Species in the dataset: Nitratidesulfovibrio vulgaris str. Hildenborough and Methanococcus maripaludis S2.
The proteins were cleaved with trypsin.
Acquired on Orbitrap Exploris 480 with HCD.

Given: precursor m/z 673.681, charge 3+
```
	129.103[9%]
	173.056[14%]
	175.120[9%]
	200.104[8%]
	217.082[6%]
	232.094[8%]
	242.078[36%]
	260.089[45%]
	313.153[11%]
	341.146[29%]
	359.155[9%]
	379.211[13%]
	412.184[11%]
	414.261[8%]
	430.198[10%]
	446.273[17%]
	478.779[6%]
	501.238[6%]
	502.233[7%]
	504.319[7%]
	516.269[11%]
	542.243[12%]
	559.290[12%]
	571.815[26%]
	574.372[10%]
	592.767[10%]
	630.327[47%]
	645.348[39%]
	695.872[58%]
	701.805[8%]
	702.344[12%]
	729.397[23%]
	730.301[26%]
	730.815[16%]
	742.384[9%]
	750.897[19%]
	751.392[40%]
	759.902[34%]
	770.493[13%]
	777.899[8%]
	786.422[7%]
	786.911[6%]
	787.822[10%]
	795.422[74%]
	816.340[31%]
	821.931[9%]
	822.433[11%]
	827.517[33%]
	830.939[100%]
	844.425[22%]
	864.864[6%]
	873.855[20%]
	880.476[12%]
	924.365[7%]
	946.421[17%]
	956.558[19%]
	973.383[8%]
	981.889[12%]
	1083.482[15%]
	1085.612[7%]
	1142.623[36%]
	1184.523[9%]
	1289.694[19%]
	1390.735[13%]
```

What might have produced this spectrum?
{"DGSVAAQTFGEEGPVKTLGR": 0.99}

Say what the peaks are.
b2 173.056
y1 175.120
internal AQ 200.104
a3 232.094
b3-H2O 242.078
b3 260.089
b4-H2O 341.146
b4 359.155
b5-H2O 412.184
y8^2+ 414.261
b5 430.198
y4 446.273
y9^2+ 478.779
b6 501.238
y11^2+ 571.815
y5 574.372
y12^2+ 645.348
y13^2+ 695.872
y14-H2O^2+ 750.897
y14-NH3^2+ 751.392
y14^2+ 759.902
y7 770.493
y15-H2O^2+ 786.422
y15-NH3^2+ 786.911
y15^2+ 795.422
y16-H2O^2+ 821.931
y16-NH3^2+ 822.433
y8 827.517
y16^2+ 830.939
y17^2+ 880.476
y9 956.558
y11 1142.623
y12 1289.694
y13 1390.735
Another precursor seems to contribute: KPAFDAVDTDGDGSMTHDEWHGFR, charge 4, m/z 673.55; its peaks: y3 379.211, y4 516.269, b5 559.290, b6 630.327, b7 729.397, b8 844.425, y7 946.421, y8 1083.482, y9 1184.523